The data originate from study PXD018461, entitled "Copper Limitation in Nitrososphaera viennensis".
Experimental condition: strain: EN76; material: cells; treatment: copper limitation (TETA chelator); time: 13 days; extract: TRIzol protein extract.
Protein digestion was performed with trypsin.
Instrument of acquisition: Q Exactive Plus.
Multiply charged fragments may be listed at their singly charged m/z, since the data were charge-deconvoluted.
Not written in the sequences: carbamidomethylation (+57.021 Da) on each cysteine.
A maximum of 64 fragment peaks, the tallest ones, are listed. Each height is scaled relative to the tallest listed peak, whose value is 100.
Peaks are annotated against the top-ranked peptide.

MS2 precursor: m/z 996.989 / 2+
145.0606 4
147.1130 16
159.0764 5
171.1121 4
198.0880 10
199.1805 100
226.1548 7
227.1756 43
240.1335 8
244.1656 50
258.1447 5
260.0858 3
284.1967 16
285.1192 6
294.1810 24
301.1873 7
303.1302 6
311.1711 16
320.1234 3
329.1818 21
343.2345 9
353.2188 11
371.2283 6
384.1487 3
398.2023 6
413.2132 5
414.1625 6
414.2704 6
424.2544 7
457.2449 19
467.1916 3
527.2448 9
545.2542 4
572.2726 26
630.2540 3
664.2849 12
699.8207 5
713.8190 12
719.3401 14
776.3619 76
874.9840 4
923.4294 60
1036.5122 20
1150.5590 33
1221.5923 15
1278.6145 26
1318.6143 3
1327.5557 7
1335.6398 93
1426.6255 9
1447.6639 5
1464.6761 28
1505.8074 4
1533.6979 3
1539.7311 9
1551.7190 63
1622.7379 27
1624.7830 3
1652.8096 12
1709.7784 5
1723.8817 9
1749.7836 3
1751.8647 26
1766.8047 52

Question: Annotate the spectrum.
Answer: y1 +K (147.1130), y2 +F (294.1810), y3 +Y (457.2449), y4 +D (572.2726), y5 +F (719.3401), y6 +G (776.3619), y7 +F (923.4294), y8 +L (1036.5122), y9 +N (1150.5590), y10 +A (1221.5923), y11 +G (1278.6145), y12 +G (1335.6398), y13 +E (1464.6761), y14 +S (1551.7190), y15 +A (1622.7379), y16 +S (1709.7784), y17 +G (1766.8047), b2 +II (227.1756), b3 +G (284.1967), b4 +S (371.2283), y12-NH3 (1318.6143), y13-NH3 (1447.6639), y14-H2O (1533.6979), y17-NH3 (1749.7836), b4-H2O (353.2188), b5-H2O (424.2544), a2 (199.1805), a4 (343.2345), GS internal (145.0606), SA internal (159.0764), IG internal (171.1121), IGS-H2O internal (240.1335), IGS internal (258.1447), GSAS internal (303.1302), GFD internal (320.1234), IGSA internal (329.1818), FGFD internal (467.1916)

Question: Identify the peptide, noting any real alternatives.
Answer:
1) IIGSASEGGANLFGFDYFK, probability 99%

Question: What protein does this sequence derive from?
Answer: Aspartate--tRNA(Asp) ligase (aspS1, A0A060HLS2), residues 162 to 180.

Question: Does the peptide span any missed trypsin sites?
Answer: The peptide contains none.

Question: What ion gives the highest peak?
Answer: m/z 199.1805 is a2: the first 2 residues (II), charge 1+, minus CO.

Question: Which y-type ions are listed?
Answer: y1, y2, y3, y4, y5, y6, y7, y8, y9, y10, y11, y12, y13, y14, y15, y16 and y17.